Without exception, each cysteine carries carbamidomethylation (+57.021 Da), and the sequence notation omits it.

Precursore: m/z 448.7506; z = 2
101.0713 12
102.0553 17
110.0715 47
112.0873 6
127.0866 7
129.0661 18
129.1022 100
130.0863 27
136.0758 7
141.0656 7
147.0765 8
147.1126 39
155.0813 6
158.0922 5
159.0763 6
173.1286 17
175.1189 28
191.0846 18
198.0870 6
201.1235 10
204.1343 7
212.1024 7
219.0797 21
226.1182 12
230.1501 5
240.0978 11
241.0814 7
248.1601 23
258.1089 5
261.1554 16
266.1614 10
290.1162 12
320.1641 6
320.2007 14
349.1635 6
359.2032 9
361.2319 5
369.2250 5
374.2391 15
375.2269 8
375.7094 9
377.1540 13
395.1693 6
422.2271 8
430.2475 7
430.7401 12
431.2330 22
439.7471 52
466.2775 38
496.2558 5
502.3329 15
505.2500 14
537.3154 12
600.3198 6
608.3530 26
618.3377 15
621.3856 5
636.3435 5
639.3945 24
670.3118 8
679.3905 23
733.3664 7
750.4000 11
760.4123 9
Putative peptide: EQHKLNK - 0.99
Mods: none
Molecular formula: C38H65N13O12
Monoisotopic mass: 895.4876 Da
Precursor mass error: -1.0 ppm
Intensity explained: 52%
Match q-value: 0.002
Taxon: Mus musculus
Termini: one end was not made by the enzyme
Labelled peaks:
m/z 147.11: y1+
m/z 261.16: y2+
m/z 374.24: y3+
m/z 502.33: y4+
m/z 639.39: y5+
m/z 320.20: y5++
m/z 258.11: b2+
m/z 395.17: b3+
m/z 636.34: b5+
m/z 129.10: y1-H2O+
m/z 130.09: y1-NH3+
m/z 240.10: b2-H2O+
m/z 241.08: b2-NH3+
m/z 377.15: b3-H2O+
m/z 505.25: b4-H2O+
m/z 618.34: b5-H2O+
m/z 733.37: b6-NH3+
m/z 102.06: a1+
m/z 608.35: a5+
m/z 439.75: precursor-H2O++
m/z 101.07: Q immonium
m/z 110.07: H immonium

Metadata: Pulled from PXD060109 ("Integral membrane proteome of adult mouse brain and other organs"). Sample: Mus musculus. Sample conditions: genotype: wild type; material: lung; extract: integral membrane fraction (carbonate-extracted); time: adult. Digested with trypsin.